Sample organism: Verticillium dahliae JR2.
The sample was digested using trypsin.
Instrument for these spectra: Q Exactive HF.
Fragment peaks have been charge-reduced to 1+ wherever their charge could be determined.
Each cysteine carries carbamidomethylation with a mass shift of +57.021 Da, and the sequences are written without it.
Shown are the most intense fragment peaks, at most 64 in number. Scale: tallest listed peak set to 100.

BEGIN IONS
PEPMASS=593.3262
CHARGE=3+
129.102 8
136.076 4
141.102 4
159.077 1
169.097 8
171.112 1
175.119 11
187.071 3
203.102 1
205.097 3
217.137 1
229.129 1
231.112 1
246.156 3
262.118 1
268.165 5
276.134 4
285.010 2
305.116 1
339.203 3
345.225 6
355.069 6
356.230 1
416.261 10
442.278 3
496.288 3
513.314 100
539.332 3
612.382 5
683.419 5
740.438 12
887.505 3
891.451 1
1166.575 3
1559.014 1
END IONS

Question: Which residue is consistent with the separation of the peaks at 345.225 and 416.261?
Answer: Delta = 71.036; match: alanine (A) (residue mass 71.037).

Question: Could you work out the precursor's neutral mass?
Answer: Multiplying (m/z − 1.00728) by 3 gives a neutral mass of 1776.957 Da.

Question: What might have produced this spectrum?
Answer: IKNFTTGEFGAVPAVAR (firm)

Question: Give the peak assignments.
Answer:
175.119  y1+
246.156  y2+
345.225  y3+
416.261  y4+
513.314  y5+
612.382  y6+
683.419  y7+
740.438  y8+
887.505  y9+
356.230  b3+
891.451  b8+
1166.575  b11+
229.129  y2-NH3+
496.288  y5-NH3+
339.203  b3-NH3+
141.102  int. PA-CO
159.077  int. TG
169.097  int. PA
171.112  int. AV
187.071  int. GE
203.102  int. TT
205.097  int. FG
262.118  int. NF
268.165  int. AVP
276.134  int. FGA

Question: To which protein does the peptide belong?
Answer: Aconitate hydratase, mitochondrial (BJF96_g9031, A0AA44WB10), residues 633 to 649.

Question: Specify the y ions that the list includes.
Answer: y1, y2, y3, y4, y5, y6, y7, y8 and y9.

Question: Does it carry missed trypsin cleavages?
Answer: The sequence shows 1: after K2.

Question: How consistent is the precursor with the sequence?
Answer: The calculated value is m/z 593.3247, and the resulting error is +2.5 ppm.